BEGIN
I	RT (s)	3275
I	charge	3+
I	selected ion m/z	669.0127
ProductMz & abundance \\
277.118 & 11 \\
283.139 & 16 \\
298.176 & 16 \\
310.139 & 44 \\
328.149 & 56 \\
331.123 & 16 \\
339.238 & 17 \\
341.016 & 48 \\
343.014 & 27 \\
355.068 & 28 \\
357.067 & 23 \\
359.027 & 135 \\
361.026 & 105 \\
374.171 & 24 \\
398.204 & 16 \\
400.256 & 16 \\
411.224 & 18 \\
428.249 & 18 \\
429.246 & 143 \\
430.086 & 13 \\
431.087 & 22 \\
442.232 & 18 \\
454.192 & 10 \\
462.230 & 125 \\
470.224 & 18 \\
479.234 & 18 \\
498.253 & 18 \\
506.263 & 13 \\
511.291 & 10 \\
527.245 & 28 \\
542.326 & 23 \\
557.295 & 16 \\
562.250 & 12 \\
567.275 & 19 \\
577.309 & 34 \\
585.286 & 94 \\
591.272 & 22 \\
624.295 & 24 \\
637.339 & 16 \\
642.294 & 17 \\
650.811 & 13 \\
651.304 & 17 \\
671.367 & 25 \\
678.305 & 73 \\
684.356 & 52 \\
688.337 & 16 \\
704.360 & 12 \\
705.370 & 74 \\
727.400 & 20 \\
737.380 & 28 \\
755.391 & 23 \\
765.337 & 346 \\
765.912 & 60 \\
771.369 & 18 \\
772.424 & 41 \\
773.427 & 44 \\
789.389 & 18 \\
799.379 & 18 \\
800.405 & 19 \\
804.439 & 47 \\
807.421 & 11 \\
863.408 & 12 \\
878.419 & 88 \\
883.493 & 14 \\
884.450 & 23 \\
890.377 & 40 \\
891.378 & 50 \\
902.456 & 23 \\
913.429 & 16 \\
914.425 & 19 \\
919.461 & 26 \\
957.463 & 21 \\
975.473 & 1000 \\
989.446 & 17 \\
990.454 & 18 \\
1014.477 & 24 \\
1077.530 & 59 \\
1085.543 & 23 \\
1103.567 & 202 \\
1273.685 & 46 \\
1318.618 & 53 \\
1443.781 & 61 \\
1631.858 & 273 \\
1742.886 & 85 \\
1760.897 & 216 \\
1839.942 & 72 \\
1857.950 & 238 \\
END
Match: FPETSGLGIKPISSEGTER (confidence 99%)
Modifications: none | Formula: C87H141N23O31 | Protein match: Isocitrate dehydrogenase [NADP] (icd, A0A0B6AZU0) | Residues: 181-199 | Species: Priestia megaterium | Neutral mass: 2004.016 Da | Stretches of unproven order: G6-L7, G8-I9, G16-R19
Marked peaks: int(PIS) at 298.176, int(PET-H2O) at 310.139, int(PET) at 328.149, int(IKP) at 339.238, b(3) at 374.171, y(4) at 462.230, y(9)-H2O²⁺ at 479.234, b(5) at 562.250, int(PETSGL) at 585.286, y(5) at 591.272, y(12)²⁺ at 637.339, y(6) at 678.305, y(7) at 765.337, y(15)²⁺ at 765.912, b(8)-H2O at 771.369, y(16)-H2O²⁺ at 807.421, y(8) at 878.419, b(9)-H2O at 884.450, b(9) at 902.456, y(9)-H2O at 957.463, y(9) at 975.473, y(10) at 1103.567, y(12) at 1273.685, y(14) at 1443.781, y(16) at 1631.858, y(17)-H2O at 1742.886, y(17) at 1760.897, y(18)-H2O at 1839.942, y(18) at 1857.950
Probable second peptide in the scan: GYDDLTELPNAK/2 at m/z 668.33, with y(4) at 429.246, y(5) at 542.326, y(6) at 671.367, y(7) at 772.424

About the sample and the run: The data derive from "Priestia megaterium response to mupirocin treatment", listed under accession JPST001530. The sample material stems from Priestia megaterium NBRC 15308 = ATCC 14581. Experimental condition: strain: NBRC 15308 (ATCC 14581). The proteins underwent trypsin digestion. Data were collected on Q Exactive.